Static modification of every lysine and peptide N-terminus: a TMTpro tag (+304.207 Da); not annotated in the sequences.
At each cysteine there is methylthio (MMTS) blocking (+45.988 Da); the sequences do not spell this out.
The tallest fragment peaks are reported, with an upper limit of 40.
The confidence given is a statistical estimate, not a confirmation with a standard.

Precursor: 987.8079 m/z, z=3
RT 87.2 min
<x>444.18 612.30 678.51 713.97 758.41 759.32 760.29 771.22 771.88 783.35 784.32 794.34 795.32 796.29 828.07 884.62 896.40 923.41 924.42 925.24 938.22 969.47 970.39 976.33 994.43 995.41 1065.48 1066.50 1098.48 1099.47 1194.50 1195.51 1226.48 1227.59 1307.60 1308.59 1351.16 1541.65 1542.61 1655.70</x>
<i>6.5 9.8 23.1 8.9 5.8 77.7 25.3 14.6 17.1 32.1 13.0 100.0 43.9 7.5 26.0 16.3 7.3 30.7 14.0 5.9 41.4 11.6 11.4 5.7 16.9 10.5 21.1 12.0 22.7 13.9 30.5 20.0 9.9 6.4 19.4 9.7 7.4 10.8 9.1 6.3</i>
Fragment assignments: 794.34: y(8); 923.41: y(9); 994.43: y(10); 1065.48: y(11); 1194.50: y(12); 1307.60: y(13); 612.30: b(3); 759.32: b(4); 969.47: b(6); 1098.48: b(7); 1226.48: b(8); 678.51: b(9)²⁺; 713.97: b(10)²⁺; 1541.65: b(11); 828.07: b(12)²⁺; 884.62: b(13)²⁺; 976.33: y(10)-H2O; 760.29: b(4) isotope; 795.32: y(8) isotope; 924.42: y(9) isotope; 995.41: y(10) isotope; 1066.50: y(11) isotope; 1099.47: b(7) isotope; 1195.51: y(12) isotope; 1227.59: b(8) isotope; 1308.59: y(13) isotope; 1542.61: b(11) isotope
Candidate: CSAFPLEQEADLIEAAEPGGPHSSR, 99%
Modified residues: only the fixed ones
Precursor error: +1.7 ppm
Backbone bonds with an ion: 14 of 24
Protein: Ankyrin repeat and LEM domain-containing protein 2 (ANKLE2, Q86XL3)
Location: 674-698
Species: Homo sapiens
Neutral mass: 2960.402 Da

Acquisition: In terms of species, the sample is from Homo sapiens. The study used BioID proximity labelling to identify proteins near the receptor tyrosine kinase ALK in neuroblastoma cells. Cells expressing inducible ALK-BirA* fusions were stimulated with ALKAL ligands with or without the ALK inhibitor lorlatinib. Biotinylated proteins were pulled down and quantified by TMT multiplexing. The peptides come from proteins digested with trypsin. Which instrument and fragmentation? Orbitrap Fusion Lumos and CID. Low-resolution MS/MS; allow 0.5 m/z on fragment masses.